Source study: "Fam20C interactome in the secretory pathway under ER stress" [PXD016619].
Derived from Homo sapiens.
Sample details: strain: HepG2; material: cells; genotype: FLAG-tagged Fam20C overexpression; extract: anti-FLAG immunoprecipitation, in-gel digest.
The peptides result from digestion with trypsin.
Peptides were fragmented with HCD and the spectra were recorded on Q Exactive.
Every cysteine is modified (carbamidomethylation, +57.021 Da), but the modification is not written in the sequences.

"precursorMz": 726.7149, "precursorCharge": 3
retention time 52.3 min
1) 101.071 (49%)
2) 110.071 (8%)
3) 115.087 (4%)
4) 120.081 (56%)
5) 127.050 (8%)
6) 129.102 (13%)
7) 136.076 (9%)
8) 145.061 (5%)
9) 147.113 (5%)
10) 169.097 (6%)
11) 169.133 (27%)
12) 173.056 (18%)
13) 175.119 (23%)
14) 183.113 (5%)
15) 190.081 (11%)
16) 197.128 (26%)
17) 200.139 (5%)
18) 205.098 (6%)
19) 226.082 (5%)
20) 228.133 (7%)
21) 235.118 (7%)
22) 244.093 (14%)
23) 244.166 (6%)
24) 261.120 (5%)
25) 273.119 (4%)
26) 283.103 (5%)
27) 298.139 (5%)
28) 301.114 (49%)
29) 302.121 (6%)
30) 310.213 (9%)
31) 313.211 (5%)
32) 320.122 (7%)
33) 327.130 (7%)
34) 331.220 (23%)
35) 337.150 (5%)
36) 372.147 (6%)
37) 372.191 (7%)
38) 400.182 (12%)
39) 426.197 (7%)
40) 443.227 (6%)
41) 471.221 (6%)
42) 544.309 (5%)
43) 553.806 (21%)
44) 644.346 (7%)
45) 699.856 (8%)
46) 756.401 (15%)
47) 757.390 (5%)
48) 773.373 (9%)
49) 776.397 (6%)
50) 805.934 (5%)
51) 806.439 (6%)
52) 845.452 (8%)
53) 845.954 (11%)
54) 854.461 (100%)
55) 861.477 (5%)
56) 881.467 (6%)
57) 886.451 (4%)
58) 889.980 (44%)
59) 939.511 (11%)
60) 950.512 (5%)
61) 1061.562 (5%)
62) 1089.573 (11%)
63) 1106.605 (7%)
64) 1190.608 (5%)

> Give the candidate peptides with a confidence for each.
GDQVAPVLYQ[Deamidated]PHLEALDRR
Estimated confidence: 95%
Close rivals: none close

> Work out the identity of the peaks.
175.119 y1 +R
331.220 y2 +R
1106.605 y9
553.806 y9 2+
699.856 y11 2+ +YQ[Deamidated]
756.401 y12 2+ +L
805.934 y13 2+ +V
854.461 y14 2+ +P
889.980 y15 2+ +A
939.511 y16 2+ +V
173.056 b2 +GD
301.114 b3 +Q
400.182 b4 +V
471.221 b5 +A
313.211 y2-H2O
1089.573 y9-NH3
845.452 y14-H2O 2+
845.954 y14-NH3 2+
881.467 y15-NH3 2+
283.103 b3-H2O
145.061 a2
273.119 a3
443.227 a5
169.097 internal AP
169.133 internal PV-CO
197.128 internal PV
200.139 internal QV-CO
228.133 internal QV
235.118 internal PH
244.093 internal DQ
310.213 internal PVL
101.071 immonium Q
110.071 immonium H
136.076 immonium Y
806.439 y13 2+ isotope

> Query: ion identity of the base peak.
The ion y14 2+ gives the peak at m/z 854.461; it corresponds to the last 14 residues (PVLYQPHLEALDRR), charge 2+.

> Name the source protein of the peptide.
Extracellular serine/threonine protein kinase FAM20C (FAM20C, Q8IXL6), residues 531 to 549.